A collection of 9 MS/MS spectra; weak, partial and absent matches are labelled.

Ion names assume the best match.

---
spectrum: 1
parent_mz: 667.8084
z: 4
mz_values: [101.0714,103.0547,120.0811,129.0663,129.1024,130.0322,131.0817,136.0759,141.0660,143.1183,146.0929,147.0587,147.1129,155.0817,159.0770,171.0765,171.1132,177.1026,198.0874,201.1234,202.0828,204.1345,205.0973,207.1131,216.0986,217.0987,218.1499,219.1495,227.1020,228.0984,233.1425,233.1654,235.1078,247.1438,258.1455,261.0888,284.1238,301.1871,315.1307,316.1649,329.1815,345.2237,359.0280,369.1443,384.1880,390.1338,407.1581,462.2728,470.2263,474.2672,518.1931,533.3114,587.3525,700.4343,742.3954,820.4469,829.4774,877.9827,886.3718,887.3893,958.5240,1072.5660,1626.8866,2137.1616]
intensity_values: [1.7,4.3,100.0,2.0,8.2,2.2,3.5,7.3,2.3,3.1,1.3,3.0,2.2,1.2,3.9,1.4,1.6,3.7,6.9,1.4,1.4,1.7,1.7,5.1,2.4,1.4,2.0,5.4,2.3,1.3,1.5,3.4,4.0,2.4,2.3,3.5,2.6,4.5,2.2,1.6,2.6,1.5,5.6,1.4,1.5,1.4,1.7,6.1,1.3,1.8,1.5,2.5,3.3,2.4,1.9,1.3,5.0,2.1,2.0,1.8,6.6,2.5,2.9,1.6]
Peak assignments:
| m/z | ion |
|---|---|
| 147.1129 | y1 |
| 218.1499 | y2 |
| 462.2728 | y4 |
| 533.3114 | y5 |
| 820.4469 | y7 |
| 886.3718 | b8 |
| 129.1024 | y1-H2O |
| 201.1234 | y2-NH3 |
| 261.0888 | b2-H2O |
| 518.1931 | b5-NH3 |
| 131.0817 | internal AS-CO |
| 141.0660 | internal AS-H2O |
| 159.0770 | internal AS |
| 198.0874 | internal TN-H2O |
| 202.0828 | internal SN |
| 216.0986 | internal TN |
| 316.1649 | internal APF |
| 120.0811 | imm(F) |
| 136.0759 | imm(Y) |
Candidates, best first:
1. YDAANHDVISNASC[+71.0371]TTNC[+71.0371]LAPFAK: 0.90

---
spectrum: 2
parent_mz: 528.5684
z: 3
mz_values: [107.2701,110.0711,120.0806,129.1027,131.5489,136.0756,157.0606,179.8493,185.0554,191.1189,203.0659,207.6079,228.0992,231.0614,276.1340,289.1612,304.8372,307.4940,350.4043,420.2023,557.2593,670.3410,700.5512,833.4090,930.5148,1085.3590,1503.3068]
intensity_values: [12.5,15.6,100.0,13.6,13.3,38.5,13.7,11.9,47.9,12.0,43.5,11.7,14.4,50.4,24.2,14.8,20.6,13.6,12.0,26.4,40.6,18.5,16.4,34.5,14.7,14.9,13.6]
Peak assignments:
| m/z | ion |
|---|---|
| 289.1612 | y3 |
| 420.2023 | y4 |
| 557.2593 | y5 |
| 670.3410 | y6 |
| 833.4090 | y7 |
| 231.0614 | b2 |
| 203.0659 | a2 |
| 276.1340 | internal AFG |
| 110.0711 | imm(H) |
| 120.0806 | imm(F) |
| 136.0756 | imm(Y) |
Candidates, best first:
1. DDSSAFGAYLHMGGR: 0.90
Molecular formula: C67H98N20O23S

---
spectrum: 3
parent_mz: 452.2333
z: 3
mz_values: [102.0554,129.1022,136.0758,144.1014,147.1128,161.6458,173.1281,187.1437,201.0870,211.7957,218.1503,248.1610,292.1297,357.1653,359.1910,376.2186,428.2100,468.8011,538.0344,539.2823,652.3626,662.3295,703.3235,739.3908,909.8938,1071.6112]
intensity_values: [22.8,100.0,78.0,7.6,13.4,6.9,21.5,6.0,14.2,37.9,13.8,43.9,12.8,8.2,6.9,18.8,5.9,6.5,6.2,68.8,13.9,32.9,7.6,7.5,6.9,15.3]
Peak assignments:
| m/z | ion |
|---|---|
| 147.1128 | y1 |
| 248.1610 | y2 |
| 376.2186 | y3 |
| 539.2823 | y4 |
| 652.3626 | y5 |
| 703.3235 | b7 |
| 129.1022 | y1-H2O |
| 359.1910 | y3-NH3 |
| 201.0870 | internal EA |
| 292.1297 | internal YQ |
| 102.0554 | imm(E) |
| 136.0758 | imm(Y) |
Candidates, best first:
1. SKSEAEALYQTK: 0.90
Molecular formula: C58H95N15O22

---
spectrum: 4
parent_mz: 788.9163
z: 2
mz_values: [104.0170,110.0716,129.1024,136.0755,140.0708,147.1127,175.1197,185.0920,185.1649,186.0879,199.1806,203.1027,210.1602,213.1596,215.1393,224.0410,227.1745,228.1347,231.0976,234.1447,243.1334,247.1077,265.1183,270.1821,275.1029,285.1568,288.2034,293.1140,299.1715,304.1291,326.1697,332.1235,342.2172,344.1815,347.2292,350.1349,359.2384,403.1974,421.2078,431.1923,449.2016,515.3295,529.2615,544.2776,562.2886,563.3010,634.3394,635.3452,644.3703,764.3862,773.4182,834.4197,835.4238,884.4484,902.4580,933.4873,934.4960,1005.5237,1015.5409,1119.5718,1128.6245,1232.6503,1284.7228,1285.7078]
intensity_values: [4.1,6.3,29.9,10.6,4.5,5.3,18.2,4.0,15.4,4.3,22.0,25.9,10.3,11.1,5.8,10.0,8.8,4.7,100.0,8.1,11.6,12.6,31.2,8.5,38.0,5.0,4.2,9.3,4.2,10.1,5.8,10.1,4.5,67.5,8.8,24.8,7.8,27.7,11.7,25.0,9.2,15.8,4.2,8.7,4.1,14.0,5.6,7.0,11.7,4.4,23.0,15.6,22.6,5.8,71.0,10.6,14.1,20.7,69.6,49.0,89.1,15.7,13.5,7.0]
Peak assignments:
| m/z | ion |
|---|---|
| 175.1197 | y1 |
| 288.2034 | y2 |
| 359.2384 | y3 |
| 515.3295 | y5 |
| 644.3703 | y6 |
| 773.4182 | y7 |
| 902.4580 | y8 |
| 1015.5409 | y9 |
| 1128.6245 | y10 |
| 1284.7228 | y12 |
| 293.1140 | b2 |
| 350.1349 | b3 |
| 449.2016 | b4 |
| 562.2886 | b5 |
| 342.2172 | y3-NH3 |
| 884.4484 | y8-H2O |
| 634.3394 | y12-NH3 2+ |
| 275.1029 | b2-H2O |
| 332.1235 | b3-H2O |
| 431.1923 | b4-H2O |
| 544.2776 | b5-H2O |
| 265.1183 | a2 |
| 421.2078 | a4 |
| 185.1649 | internal VL-CO |
| 199.1806 | internal LI-CO |
| 213.1596 | internal VL |
| 215.1393 | internal IE-CO |
| 227.1745 | internal LI |
| 228.1347 | internal GVA |
| 243.1334 | internal IE |
| 270.1821 | internal GVL |
| 136.0755 | imm(Y) |
Candidates, best first:
1. EYGVLIEEEGVALR: 0.99
Molecular formula: C70H113N17O24

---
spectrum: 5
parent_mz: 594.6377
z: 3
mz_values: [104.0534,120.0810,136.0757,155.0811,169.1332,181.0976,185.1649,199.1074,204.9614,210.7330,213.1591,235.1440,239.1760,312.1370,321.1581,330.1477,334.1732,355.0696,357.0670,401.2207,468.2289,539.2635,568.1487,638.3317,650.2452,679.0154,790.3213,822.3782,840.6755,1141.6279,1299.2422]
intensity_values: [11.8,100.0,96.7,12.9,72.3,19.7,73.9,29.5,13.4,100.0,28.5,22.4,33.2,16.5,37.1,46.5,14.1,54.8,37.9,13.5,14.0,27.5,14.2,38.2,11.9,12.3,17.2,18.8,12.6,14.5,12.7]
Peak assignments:
| m/z | ion |
|---|---|
| 321.1581 | y2 |
| 468.2289 | y3 |
| 539.2635 | y4 |
| 638.3317 | y5 |
| 401.2207 | internal FGPV |
| 104.0534 | imm(M) |
| 120.0810 | imm(F) |
Candidates, best first:
1. LMQEEIFGPVVAFC[+71.0371]K: 0.90

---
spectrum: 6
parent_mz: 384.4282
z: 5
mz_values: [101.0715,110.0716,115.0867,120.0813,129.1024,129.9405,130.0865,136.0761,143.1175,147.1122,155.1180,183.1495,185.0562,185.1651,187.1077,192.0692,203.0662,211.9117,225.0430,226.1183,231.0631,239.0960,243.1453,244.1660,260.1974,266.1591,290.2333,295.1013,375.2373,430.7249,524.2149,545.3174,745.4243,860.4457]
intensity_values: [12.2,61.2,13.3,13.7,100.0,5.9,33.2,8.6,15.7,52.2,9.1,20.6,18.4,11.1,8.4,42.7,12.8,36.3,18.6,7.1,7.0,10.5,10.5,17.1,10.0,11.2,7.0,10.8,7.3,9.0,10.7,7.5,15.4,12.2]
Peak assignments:
| m/z | ion |
|---|---|
| 147.1122 | y1 |
| 260.1974 | y2 |
| 745.4243 | y6 |
| 860.4457 | y7 |
| 430.7249 | y7 2+ |
| 266.1591 | b2 |
| 375.2373 | b6 2+ |
| 129.1024 | y1-H2O |
| 130.0865 | y1-NH3 |
| 101.0715 | imm(Q) |
| 110.0716 | imm(H) |
Candidates, best first:
1. HKIEKLPLVDDQNKLK: 0.90
Molecular formula: C86H148N24O25

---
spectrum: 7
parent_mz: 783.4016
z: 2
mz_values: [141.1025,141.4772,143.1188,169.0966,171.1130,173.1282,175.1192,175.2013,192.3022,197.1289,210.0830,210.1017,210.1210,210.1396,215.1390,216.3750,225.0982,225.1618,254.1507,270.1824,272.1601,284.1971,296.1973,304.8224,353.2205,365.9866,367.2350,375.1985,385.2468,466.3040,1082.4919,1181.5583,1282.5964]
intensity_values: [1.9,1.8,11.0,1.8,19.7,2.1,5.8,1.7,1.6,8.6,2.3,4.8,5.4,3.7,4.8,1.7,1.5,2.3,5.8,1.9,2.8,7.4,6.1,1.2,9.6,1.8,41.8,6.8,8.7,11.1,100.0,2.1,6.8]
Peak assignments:
| m/z | ion |
|---|---|
| 175.1192 | y1 |
| 375.1985 | y3 |
| 1082.4919 | y9 |
| 1181.5583 | y10 |
| 1282.5964 | y11 |
| 171.1130 | b2 |
| 284.1971 | b3 |
| 385.2468 | b4 |
| 367.2350 | b4-H2O |
| 466.3040 | b5-H2O |
| 143.1188 | a2 |
| 141.1025 | internal PA-CO |
| 169.0966 | internal PA |
| 197.1289 | internal VP |
| 215.1390 | internal IT |
Candidates, best first:
1. AVITVPAYFNDAER: 0.90
Molecular formula: C71H108N18O22

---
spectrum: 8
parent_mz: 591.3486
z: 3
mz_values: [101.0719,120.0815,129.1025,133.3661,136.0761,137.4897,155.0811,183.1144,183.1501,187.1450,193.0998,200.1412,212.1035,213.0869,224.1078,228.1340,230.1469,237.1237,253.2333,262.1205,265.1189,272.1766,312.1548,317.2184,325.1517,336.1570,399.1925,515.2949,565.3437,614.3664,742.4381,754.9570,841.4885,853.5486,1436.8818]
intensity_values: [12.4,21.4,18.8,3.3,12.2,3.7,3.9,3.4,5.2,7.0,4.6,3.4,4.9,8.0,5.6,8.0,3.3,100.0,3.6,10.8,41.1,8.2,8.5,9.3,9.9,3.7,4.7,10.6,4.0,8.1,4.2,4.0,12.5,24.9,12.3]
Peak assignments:
| m/z | ion |
|---|---|
| 317.2184 | y3 |
| 853.5486 | y9 |
| 1436.8818 | y15 |
| 265.1189 | b2 |
| 336.1570 | b3 |
| 129.1025 | y1-H2O |
| 237.1237 | a2 |
| 155.0811 | internal PG |
| 136.0761 | imm(Y) |
Candidates, best first:
1. TYAPGSTIKPIAAAIGIK: 0.60

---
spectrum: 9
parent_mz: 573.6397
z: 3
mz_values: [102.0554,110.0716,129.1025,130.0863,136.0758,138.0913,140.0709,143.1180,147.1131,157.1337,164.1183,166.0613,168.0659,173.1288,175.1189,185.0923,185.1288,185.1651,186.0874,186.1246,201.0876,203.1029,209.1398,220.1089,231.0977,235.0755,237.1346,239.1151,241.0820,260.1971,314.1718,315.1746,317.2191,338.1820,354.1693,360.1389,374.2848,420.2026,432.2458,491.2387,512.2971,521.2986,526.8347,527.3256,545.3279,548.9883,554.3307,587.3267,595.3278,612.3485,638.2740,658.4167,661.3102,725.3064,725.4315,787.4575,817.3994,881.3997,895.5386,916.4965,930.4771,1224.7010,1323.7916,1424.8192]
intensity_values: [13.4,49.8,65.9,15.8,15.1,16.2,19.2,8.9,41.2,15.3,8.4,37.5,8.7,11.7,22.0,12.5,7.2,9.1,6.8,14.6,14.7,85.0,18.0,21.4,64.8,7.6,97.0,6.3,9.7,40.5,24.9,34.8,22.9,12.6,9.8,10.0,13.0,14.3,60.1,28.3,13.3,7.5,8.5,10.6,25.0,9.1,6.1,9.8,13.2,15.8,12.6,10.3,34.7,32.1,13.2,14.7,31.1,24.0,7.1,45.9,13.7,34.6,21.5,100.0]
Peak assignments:
| m/z | ion |
|---|---|
| 175.1189 | y1 |
| 420.2026 | y3 |
| 491.2387 | y4 |
| 638.2740 | y5 |
| 725.3064 | y6 |
| 881.3997 | y8 |
| 186.1246 | b2 |
| 612.3485 | b7 |
| 725.4315 | b8 |
| 895.5386 | b10 |
| 661.3102 | y6-CH4SO |
| 817.3994 | y8-CH4SO |
| 930.4771 | y9-CH4SO |
| 595.3278 | b7-NH3 |
Candidates, best first:
1. GKLGANAILGVSM[+15.9949]AC[+71.0371]AR: 0.90

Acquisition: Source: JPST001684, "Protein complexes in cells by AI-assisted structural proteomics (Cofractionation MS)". The sample was obtained from Bacillus subtilis subsp. subtilis str. 168. Enzyme used for proteolysis: trypsin. Source instrument: Q Exactive.